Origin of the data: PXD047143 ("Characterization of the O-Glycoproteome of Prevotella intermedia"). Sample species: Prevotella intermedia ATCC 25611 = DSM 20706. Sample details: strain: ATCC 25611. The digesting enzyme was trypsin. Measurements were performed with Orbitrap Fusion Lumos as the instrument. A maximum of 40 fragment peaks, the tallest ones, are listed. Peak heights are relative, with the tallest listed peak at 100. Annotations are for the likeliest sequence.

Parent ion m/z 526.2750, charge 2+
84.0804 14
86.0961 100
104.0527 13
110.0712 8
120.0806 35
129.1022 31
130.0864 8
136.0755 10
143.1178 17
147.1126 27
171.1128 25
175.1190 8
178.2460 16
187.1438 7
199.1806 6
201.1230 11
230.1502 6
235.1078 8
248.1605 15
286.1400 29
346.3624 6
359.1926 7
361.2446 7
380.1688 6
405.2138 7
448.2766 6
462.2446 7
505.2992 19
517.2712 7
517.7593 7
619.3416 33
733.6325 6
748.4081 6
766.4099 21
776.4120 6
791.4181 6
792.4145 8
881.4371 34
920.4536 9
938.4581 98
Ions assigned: imm. L/I 86.0961, y9 938.4581, imm. F 120.0806, y8 881.4371, y6 619.3416, y1-H2O 129.1022, b3 286.1400, y1 147.1126, b2 171.1128, y7 766.4099, y5 505.2992, a2 143.1178, y2 248.1605, imm. K-NH3 84.0804, internal SL 201.1230, y9-H2O 920.4536, y1-NH3 130.0864, p-NH3++ 517.7593, y3 361.2446, internal GSLT 359.1926, p-H2O++ 517.2712, y4 448.2766, y2-H2O 230.1502
First choice: LGDFNGSLTK [0.99]
Mods: none
Chemical formula: C46H74N12O16
Theoretical neutral mass: 1050.5346 Da
Mass error: +0.8 ppm
Intensity explained: 81%
Observed mass: 1050.535 Da
Order not shown by the fragments: none